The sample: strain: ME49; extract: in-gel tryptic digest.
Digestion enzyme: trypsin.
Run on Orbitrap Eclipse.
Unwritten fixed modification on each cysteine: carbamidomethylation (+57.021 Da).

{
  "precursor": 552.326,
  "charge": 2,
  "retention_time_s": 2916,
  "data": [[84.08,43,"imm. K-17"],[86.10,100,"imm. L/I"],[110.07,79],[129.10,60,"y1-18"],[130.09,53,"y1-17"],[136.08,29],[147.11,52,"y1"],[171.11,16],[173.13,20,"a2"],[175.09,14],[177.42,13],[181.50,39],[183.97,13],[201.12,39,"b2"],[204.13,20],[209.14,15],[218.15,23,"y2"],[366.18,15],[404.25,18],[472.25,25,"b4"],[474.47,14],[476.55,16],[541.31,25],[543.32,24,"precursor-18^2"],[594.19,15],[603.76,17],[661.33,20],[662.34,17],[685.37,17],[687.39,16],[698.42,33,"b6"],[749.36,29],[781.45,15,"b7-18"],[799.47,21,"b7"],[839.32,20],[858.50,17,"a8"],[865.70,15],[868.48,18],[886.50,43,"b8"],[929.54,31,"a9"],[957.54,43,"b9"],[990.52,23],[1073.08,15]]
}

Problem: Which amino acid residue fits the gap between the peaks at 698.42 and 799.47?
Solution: The residue mass of threonine (T) is 101.05, which matches the gap of 101.05.

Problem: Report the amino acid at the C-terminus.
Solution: That is lysine (K).

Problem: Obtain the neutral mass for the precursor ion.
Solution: Using (m/z − 1.00728) × 2, the mass is 1102.637 Da.

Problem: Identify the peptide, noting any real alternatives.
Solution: {"SIRDLLTSAK": "99%"}

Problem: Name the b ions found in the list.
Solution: b2, b4, b6, b7, b8 and b9.

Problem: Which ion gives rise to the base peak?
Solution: m/z 86.10 is labelled imm. L/I, which refers to the immonium ion of leucine or isoleucine.